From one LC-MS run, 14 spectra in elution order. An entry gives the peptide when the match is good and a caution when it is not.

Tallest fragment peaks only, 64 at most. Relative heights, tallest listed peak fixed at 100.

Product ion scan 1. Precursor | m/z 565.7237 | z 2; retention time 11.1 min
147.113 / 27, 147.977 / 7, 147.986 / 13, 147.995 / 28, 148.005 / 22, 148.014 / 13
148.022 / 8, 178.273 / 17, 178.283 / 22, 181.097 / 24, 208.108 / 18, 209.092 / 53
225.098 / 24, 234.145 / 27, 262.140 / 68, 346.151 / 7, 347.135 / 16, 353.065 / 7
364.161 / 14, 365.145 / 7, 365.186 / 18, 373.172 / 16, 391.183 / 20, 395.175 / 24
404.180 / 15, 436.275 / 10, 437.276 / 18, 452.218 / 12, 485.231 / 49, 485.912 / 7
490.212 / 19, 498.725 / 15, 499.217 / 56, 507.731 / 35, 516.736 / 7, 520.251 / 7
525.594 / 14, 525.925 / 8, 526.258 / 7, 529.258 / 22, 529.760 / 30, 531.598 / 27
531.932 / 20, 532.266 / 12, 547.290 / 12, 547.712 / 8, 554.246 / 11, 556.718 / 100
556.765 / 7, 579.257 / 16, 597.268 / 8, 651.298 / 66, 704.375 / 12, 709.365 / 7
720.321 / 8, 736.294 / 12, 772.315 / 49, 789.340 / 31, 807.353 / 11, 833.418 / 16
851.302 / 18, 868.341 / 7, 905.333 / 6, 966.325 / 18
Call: QPSS(ph)PYEDK [probable]; QPS(ph)SPYEDK [outside chance]
What each peak is, taking the likeliest candidate:
mz,ion
556.72,parent-H2O 2+
262.14,y2
651.30,y5
209.09,b2-NH3
147.11,y1
391.18,y3
208.11,b2-H2O
851.30,b7-H2O
966.33,b8-H2O
373.17,y3-H2O
404.18,y7-H3PO4 2+
554.25,y4
807.35,y7-H3PO4
720.32,y6-H3PO4
516.74,parent-H3PO4 2+
905.33,y7

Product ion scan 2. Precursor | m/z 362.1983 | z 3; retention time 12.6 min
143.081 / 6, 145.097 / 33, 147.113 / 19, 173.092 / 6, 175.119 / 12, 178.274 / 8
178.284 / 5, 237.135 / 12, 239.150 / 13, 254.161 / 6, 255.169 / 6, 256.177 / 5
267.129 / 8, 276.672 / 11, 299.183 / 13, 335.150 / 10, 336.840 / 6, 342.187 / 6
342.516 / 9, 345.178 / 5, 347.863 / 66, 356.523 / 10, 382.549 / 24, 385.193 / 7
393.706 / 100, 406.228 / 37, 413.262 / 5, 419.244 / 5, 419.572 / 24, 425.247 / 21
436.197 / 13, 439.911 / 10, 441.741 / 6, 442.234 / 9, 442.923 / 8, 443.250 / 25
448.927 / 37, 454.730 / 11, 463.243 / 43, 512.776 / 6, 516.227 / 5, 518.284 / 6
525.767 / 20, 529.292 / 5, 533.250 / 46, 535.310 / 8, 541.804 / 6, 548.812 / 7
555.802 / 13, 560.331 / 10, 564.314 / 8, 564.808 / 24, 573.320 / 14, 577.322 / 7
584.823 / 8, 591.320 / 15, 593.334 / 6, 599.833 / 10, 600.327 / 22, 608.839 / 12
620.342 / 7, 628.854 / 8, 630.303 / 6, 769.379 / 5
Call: (carb)-VRPRPTC(cam)R [probable]
What each peak is:
mz,ion
393.71,y6 2+
533.25,y4
463.24,y7-NH3 2+
436.20,y3
299.18,b2
175.12,y1
276.67,b4 2+
356.52,parent-NH3 3+
335.15,y2
267.13,y4 2+
535.31,b4-NH3
385.19,y6-NH3 2+
143.08,b1
769.38,y6-NH3
516.23,y4-NH3
345.18,y5 2+

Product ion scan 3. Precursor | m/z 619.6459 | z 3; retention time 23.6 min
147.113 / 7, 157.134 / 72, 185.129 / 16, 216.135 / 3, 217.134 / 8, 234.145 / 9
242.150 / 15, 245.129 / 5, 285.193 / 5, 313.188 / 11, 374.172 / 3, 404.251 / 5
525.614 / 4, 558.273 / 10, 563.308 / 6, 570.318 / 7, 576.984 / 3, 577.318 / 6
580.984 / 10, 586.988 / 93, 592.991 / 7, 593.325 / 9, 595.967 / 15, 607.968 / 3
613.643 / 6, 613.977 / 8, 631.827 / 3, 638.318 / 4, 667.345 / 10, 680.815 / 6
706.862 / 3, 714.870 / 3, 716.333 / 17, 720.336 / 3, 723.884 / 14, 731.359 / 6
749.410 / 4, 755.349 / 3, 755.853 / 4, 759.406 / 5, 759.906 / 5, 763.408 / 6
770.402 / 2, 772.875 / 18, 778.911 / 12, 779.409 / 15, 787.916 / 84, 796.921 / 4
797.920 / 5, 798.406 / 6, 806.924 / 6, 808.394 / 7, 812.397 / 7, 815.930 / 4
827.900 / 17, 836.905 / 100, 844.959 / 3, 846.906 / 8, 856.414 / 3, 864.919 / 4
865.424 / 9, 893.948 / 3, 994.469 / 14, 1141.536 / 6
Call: AIGALAS(ph)SRRSSSEGLSK [outside chance]; AIGALASSRRSS(ph)SEGLSK [outside chance]; AIGALASSRRS(ph)SSEGLSK [outside chance]; AIGALASS(ph)RRSSSEGLSK [outside chance]
What each peak is, taking the likeliest candidate:
mz,ion
836.91,y16 2+
586.99,parent-H3PO4 3+
787.92,y16-H3PO4 2+
157.13,a2
772.88,y14 2+
827.90,y16-H2O 2+
716.33,y13 2+
185.13,b2
242.15,b3
595.97,y17 3+
723.88,y14-H3PO4 2+
313.19,b4
558.27,y16 3+
667.35,y13-H3PO4 2+
234.15,y2
846.91,b17-H2O 2+
613.98,parent-H2O 3+ isotope
808.39,y15 2+
570.32,b12-H3PO4 2+
812.40,b16 2+
147.11,y1
806.92,b17-H3PO4 2+
680.82,y12 2+
613.64,parent-H2O 3+
763.41,b16-H3PO4 2+
404.25,y4
759.91,y15-H3PO4 2+ isotope
759.41,y15-H3PO4 2+
285.19,a4
755.85,b15 2+
216.14,y2-H2O
631.83,y12-H3PO4 2+
706.86,b15-H3PO4 2+

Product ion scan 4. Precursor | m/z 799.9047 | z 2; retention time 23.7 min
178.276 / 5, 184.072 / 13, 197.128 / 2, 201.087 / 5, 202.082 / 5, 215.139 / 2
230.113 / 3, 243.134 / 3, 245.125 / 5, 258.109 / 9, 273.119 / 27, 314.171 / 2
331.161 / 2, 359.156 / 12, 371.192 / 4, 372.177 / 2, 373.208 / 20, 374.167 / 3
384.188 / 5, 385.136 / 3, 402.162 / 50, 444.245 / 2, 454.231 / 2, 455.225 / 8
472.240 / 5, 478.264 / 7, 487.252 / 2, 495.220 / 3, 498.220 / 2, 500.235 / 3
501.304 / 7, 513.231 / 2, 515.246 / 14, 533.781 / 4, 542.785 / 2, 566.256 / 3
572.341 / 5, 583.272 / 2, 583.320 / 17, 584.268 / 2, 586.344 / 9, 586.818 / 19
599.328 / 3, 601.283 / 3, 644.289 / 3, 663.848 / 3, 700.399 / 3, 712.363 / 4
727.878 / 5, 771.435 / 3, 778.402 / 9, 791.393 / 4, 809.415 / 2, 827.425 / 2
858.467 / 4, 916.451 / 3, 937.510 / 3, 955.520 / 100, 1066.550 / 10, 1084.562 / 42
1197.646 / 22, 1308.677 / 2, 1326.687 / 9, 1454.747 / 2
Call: (carb)-TGAEIEPSAQAKPEK [probable]
What each peak is:
mz,ion
955.52,y9
402.16,b4
1084.56,y10
273.12,b3
1197.65,y11
373.21,y3
583.32,internal PSAQAK
515.25,b5
184.07,b2-H2O
1066.55,y10-H2O
1326.69,y12
258.11,internal GAE
455.23,internal PSAQA
478.26,y9 2+
501.30,y4
572.34,y5
384.19,internal PSAQ
727.88,y14 2+
202.08,b2
201.09,internal AE
245.13,a3
858.47,y8
371.19,internal GAEI
791.39,parent-NH3 2+
533.78,y10-H2O 2+
644.29,b6
243.13,internal EI
700.40,y6
771.44,y7
937.51,y9-H2O
374.17,a4
599.33,y11 2+
663.85,y12 2+
372.18,internal EIE
487.25,a5
1454.75,y14
1308.68,y12-H2O
215.14,internal EI-CO
314.17,internal AEI
542.79,y10 2+

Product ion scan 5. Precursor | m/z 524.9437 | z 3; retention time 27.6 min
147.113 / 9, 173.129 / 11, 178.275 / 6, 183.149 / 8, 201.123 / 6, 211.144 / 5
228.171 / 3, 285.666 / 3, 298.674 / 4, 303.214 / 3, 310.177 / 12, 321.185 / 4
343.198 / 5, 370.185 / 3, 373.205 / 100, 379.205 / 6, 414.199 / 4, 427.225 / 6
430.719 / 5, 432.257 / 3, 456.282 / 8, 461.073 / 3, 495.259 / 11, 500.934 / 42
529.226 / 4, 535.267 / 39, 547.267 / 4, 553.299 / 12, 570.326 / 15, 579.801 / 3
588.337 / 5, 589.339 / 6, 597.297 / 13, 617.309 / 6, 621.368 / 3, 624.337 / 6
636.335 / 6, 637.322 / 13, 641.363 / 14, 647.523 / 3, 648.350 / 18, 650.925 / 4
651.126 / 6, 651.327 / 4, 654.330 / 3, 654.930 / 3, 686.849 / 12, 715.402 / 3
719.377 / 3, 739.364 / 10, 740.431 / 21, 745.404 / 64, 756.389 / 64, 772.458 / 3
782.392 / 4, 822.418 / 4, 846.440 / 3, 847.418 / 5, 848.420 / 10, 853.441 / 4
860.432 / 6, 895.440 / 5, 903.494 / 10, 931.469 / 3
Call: unknown

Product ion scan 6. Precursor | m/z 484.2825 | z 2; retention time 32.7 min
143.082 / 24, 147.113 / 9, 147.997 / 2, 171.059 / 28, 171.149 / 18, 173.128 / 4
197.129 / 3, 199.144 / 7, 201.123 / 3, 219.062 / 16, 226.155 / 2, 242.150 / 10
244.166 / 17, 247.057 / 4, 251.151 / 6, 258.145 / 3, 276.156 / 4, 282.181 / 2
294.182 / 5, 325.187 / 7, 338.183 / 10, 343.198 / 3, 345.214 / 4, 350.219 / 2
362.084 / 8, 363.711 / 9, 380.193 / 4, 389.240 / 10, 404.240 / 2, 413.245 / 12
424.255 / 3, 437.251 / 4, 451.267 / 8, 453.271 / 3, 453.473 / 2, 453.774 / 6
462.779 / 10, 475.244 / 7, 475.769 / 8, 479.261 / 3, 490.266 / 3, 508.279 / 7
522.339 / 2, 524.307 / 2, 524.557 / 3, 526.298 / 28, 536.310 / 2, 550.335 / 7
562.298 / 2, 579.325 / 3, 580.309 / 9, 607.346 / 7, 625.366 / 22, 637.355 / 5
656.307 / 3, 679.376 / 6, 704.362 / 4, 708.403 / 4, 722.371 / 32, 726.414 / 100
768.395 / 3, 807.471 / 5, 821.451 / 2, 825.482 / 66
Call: (carb)-VVTVHLEK [favoured]
What each peak is:
mz,ion
726.41,y6
825.48,y7
526.30,y4
143.08,b1
625.37,y5
413.25,y7 2+
242.15,b2
389.24,y3
338.18,internal TVH
147.11,y1
363.71,y6 2+
475.77,parent-NH3 2+
451.27,internal TVHL
325.19,b3-H2O
251.15,internal HL
807.47,y7-H2O
437.25,internal VTVH
173.13,internal VT-CO
276.16,y2
708.40,y6-H2O
380.19,internal HLE
343.20,b3
579.33,b5
424.26,b4-H2O
258.15,y2-H2O
479.26,internal VHLE
201.12,internal VT
350.22,internal VHL
404.24,y7-H2O 2+
821.45,b7

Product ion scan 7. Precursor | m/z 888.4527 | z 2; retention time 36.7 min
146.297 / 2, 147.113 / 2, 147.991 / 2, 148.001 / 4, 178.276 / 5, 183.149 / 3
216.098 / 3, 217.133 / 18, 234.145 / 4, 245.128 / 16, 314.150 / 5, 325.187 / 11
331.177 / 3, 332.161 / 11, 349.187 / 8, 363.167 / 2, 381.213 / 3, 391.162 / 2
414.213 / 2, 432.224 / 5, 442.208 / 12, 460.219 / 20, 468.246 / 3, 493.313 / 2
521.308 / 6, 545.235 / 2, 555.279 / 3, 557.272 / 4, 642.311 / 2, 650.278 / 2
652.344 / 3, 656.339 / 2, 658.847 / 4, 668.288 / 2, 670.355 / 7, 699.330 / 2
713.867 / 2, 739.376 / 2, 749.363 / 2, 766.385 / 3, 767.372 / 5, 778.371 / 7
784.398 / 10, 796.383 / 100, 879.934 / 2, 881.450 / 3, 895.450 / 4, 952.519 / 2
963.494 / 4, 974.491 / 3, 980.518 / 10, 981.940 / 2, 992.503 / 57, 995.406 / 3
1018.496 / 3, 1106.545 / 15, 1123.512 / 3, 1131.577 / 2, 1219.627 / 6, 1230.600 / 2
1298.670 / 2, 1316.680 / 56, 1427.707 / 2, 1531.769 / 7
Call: PFSQPLNPVPGSSSFSK [secure]
What each peak is:
mz,ion
796.38,y8
992.50,y10
1316.68,y13
460.22,b4
217.13,a2
245.13,b2
1106.55,y11
442.21,b4-H2O
325.19,internal PLN
332.16,b3
980.52,b9
784.40,b7
1531.77,y15
670.36,b6
778.37,y8-H2O
1219.63,y12
521.31,internal PLNPV
432.22,a4
767.37,b7-NH3
314.15,b3-H2O
895.45,y9
234.15,y2
963.49,b9-NH3
557.27,b5
658.85,y13 2+
766.39,y15 2+
555.28,y5
216.10,internal SQ
468.25,y4
974.49,y10-H2O
652.34,b6-H2O
381.21,y3
881.45,b8
713.87,y14-H2O 2+
699.33,y7
1298.67,y13-H2O
147.11,y1
952.52,a9
363.17,internal FSQ
1427.71,y14-NH3
642.31,y6
879.93,parent-NH3 2+

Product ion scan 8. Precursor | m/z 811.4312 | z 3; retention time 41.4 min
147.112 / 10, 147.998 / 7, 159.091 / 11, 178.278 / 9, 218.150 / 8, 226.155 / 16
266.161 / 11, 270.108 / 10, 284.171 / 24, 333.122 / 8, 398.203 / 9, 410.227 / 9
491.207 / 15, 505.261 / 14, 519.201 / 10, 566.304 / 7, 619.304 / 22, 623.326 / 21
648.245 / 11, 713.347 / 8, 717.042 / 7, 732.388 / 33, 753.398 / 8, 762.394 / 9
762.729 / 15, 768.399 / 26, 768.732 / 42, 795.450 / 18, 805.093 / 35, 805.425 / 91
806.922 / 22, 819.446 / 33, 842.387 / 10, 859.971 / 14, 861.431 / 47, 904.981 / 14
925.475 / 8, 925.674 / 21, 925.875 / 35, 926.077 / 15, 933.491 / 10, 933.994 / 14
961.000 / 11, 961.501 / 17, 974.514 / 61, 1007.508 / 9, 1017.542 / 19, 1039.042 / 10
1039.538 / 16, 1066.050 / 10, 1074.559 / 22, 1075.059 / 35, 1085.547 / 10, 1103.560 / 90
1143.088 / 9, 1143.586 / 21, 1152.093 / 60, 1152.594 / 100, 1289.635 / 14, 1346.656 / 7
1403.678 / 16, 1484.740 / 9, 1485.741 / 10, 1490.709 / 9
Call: KPGDLSDELRISLGMPVGPNAHK picked at isotope +1 [secure]
What each peak is:
mz,ion
1152.59,y22 2+ isotope
805.43,parent-NH3 3+
1103.56,y21 2+
1152.09,y22 2+
768.73,y22 3+ isotope
805.09,parent-H2O 3+
1075.06,y20 2+
819.45,y8
732.39,b14-H2O 2+
768.40,y22 3+
284.17,y2
1074.56,b21 2+
806.92,b15 2+
1143.59,y22-NH3 2+
623.33,y6
1017.54,y19 2+
795.45,y15 2+
961.50,y18 2+ isotope
226.16,b2
1039.54,b20 2+ isotope
859.97,y16 2+
904.98,b17 2+
933.99,b18 2+ isotope
961.00,y18 2+
266.16,y2-H2O
933.49,b18 2+
1066.05,b21-NH3 2+
842.39,b8
270.11,internal PGD
147.11,y1
1039.04,b20 2+
1143.09,b22 2+
398.20,b4
1007.51,y10
410.23,y8 2+
713.35,b7
566.30,y5
717.04,y20 3+

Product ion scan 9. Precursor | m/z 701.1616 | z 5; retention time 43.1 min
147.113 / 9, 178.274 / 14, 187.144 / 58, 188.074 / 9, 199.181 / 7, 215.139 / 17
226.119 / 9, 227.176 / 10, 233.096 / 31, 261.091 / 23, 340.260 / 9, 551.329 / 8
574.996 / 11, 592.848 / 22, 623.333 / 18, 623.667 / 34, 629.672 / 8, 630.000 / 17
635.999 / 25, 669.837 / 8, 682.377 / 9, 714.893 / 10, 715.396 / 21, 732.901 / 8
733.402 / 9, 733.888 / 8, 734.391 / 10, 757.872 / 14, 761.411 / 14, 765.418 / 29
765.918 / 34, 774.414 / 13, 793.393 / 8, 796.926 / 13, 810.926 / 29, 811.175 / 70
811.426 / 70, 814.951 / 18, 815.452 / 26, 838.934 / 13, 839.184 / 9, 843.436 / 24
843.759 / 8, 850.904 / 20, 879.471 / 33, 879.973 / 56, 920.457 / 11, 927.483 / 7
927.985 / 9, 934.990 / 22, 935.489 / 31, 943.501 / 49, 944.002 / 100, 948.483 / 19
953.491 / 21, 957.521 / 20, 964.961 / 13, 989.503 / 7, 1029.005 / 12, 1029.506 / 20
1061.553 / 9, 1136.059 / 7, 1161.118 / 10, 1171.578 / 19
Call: MEGGGAEVHAQLPSLEGDLRGPDVKLEGPDVSLK picked at isotope +1 [uncertain]
What each peak is:
mz,ion
233.10,a2
261.09,b2
592.85,y11 2+
715.40,y7
957.52,y9
948.48,b28 3+
215.14,y4-NH3 2+
796.93,y15-NH3 2+
774.41,y22 3+
575.00,y16 3+
1161.12,y22 2+
147.11,y1

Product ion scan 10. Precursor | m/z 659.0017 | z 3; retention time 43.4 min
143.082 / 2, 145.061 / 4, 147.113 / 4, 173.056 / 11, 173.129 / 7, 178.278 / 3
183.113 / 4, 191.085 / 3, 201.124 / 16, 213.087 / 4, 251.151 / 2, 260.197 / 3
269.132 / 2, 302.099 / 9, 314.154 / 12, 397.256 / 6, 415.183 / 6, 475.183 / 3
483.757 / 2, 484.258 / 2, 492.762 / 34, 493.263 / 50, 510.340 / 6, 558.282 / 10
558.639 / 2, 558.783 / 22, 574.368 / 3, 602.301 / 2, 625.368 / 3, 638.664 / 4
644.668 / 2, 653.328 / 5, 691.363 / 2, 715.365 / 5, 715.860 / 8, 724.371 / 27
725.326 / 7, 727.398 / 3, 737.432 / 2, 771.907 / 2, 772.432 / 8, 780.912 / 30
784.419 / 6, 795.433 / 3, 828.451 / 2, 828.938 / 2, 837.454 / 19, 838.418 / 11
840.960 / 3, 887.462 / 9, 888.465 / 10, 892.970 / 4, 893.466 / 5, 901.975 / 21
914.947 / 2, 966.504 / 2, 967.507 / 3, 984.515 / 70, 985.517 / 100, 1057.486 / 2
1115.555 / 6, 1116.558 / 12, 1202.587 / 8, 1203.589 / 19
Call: (carb)-EELIQSMDRVDREIAK [uncertain]
What each peak is:
mz,ion
780.91,y13 2+
724.37,y12 2+
901.98,y15 2+
837.45,y14 2+
201.12,y2-NH3
173.06,b1
302.10,b2
715.86,y12-NH3 2+
415.18,b3
893.47,y15-NH3 2+
653.33,parent-NH3 3+
715.37,y12-H2O 2+
145.06,a1
147.11,y1
892.97,y15-H2O 2+
914.95,b15 2+
558.64,y14 3+
771.91,y13-H2O 2+
828.94,y14-NH3 2+
828.45,y14-H2O 2+

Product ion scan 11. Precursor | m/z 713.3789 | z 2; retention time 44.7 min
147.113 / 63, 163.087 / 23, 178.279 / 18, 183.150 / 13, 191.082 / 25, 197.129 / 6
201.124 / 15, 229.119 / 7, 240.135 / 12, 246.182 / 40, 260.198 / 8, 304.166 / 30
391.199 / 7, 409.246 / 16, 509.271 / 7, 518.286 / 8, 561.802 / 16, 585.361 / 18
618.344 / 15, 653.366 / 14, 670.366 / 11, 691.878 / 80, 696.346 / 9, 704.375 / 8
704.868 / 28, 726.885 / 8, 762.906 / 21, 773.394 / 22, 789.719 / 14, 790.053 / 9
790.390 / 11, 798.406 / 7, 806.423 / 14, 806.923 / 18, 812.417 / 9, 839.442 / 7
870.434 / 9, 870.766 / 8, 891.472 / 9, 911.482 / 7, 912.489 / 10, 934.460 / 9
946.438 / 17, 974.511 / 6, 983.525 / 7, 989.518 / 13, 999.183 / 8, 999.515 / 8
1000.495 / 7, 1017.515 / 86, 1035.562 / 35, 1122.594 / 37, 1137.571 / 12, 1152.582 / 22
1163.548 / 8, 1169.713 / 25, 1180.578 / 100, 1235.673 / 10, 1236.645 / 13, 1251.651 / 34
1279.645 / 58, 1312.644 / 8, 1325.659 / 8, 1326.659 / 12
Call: (carb)-FLSPREPFYVK [probable]
What each peak is:
mz,ion
1180.58,b9
1017.52,b8
147.11,y1
1279.65,b10
246.18,y2
1122.59,y9
1035.56,y8
1251.65,a10
304.17,b2
704.87,parent-NH3 2+
191.08,b1
163.09,a1
773.39,b6
1152.58,a9
409.25,y3
561.80,y9 2+
201.12,internal LS
618.34,y10 2+
653.37,y5
989.52,a8
790.39,internal PREPFY
1235.67,y10
1163.55,b9-NH3
999.52,b8-H2O
704.38,parent-H2O 2+
518.29,y8 2+
1000.50,b8-NH3
391.20,b3

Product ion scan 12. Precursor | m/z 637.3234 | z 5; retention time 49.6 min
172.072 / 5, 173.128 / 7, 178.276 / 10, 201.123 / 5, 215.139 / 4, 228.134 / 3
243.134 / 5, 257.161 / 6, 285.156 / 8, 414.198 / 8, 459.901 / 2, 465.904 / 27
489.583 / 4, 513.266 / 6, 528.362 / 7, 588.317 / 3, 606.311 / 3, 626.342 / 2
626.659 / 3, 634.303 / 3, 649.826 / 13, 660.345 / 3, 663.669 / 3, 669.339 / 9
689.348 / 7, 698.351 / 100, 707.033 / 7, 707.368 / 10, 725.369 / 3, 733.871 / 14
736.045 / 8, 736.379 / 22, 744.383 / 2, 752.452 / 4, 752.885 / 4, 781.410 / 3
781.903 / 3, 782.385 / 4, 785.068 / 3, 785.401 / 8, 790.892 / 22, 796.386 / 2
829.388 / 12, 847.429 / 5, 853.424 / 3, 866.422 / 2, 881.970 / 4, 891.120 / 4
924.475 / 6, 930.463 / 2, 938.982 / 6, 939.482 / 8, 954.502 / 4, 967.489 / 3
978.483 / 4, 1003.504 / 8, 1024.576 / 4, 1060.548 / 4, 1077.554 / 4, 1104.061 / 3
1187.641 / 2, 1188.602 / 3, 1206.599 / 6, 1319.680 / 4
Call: ERPVSEMFSLEDSIIEREMMIRNLEK picked at isotope +1 [favoured]
What each peak is:
mz,ion
698.35,b6
736.38,y18 3+ isotope
829.39,b7
707.37,y17 3+ isotope
669.34,y16 3+
736.05,y18 3+
285.16,b5 2+
785.40,y19 3+ isotope
1003.50,y16 2+
939.48,y15 2+ isotope
707.03,y17 3+
938.98,y15 2+
1319.68,y10
660.35,y10 2+
785.07,y19 3+
781.41,y12 2+
930.46,y15-NH3 2+

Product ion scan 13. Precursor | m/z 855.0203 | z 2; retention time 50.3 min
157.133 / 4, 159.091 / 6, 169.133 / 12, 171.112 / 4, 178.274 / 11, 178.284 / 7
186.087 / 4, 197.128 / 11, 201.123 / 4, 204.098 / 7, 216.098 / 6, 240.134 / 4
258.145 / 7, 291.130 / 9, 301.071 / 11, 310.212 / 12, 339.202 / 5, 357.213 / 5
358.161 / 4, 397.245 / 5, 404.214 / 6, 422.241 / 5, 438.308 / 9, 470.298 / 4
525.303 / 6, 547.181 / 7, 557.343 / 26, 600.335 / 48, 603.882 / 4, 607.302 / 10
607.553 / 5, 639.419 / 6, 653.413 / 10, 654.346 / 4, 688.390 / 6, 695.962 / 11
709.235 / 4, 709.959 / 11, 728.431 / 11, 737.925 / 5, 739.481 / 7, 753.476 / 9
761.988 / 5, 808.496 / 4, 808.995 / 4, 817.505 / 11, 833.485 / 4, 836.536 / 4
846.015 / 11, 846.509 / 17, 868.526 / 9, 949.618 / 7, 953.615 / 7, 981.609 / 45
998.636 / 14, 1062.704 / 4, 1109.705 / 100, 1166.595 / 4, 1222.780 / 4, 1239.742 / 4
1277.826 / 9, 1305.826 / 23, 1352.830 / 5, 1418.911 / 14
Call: IGSVLLRELKPVLSQG [secure]
What each peak is:
mz,ion
1109.71,b10
600.34,y6
981.61,b9
1305.83,b12
846.51,parent-NH3 2+
1418.91,b13
310.21,internal PVL
169.13,internal PV-CO
728.43,y7
197.13,internal PV
709.96,b13 2+
817.51,b15 2+
846.02,parent-H2O 2+
653.41,b12 2+
868.53,b8
438.31,internal LKPV
1277.83,a12
291.13,y3
753.48,b14 2+
953.62,a9
258.15,b3
739.48,b7
204.10,y2
525.30,internal PVLSQ
404.21,y4
216.10,internal SQ
357.21,b4
339.20,b4-H2O
1352.83,y12
397.25,internal PVLS
171.11,b2
809.00,b15-NH3 2+
186.09,y2-H2O
201.12,internal LS
603.88,b11 2+
240.13,b3-H2O
1239.74,y11
808.50,b15-H2O 2+
470.30,b5

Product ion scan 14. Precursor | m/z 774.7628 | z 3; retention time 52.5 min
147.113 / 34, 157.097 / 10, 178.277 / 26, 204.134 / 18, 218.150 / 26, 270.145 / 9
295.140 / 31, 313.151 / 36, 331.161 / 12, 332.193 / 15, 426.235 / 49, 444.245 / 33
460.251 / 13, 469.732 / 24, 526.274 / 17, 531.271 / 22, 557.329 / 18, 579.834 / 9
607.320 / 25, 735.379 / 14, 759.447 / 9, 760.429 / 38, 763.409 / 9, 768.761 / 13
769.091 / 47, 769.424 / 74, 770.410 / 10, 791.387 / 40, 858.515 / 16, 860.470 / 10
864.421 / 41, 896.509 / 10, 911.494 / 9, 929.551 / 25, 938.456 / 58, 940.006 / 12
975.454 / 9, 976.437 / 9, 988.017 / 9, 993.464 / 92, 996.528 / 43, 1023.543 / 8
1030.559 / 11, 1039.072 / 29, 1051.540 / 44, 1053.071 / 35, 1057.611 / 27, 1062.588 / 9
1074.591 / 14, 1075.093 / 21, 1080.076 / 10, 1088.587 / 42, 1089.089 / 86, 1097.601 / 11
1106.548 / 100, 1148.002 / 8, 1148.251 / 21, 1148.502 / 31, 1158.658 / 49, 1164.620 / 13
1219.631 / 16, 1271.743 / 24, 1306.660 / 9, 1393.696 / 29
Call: (carb)-RSLMPYFLLTQAVRTGNLAK [outside chance]
What each peak is:
mz,ion
1089.09,b19 2+ isotope
769.42,parent-NH3 3+ isotope
938.46,b7
1158.66,y11
769.09,parent-NH3 3+
1051.54,b8
996.53,b17 2+
1088.59,b19 2+
791.39,b6
1053.07,b18 2+
147.11,y1
1057.61,y10
218.15,y2
929.55,y9
469.73,b7 2+
1271.74,y12
531.27,b4
526.27,b8 2+
858.52,y8
1164.62,b9
768.76,parent-H2O 3+
1080.08,b19-NH3 2+
896.51,y16 2+
860.47,b14 2+
988.02,b17-NH3 2+
579.83,y11 2+
759.45,y7
1023.54,a8

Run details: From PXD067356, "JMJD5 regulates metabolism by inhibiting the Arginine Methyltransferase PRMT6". The study covers Homo sapiens and Mus musculus. Recorded for this sample: genotype: JMJD5 catalytically dead mutant. The peptides come from proteins digested with trypsin. Acquired on Orbitrap Fusion Lumos with HCD.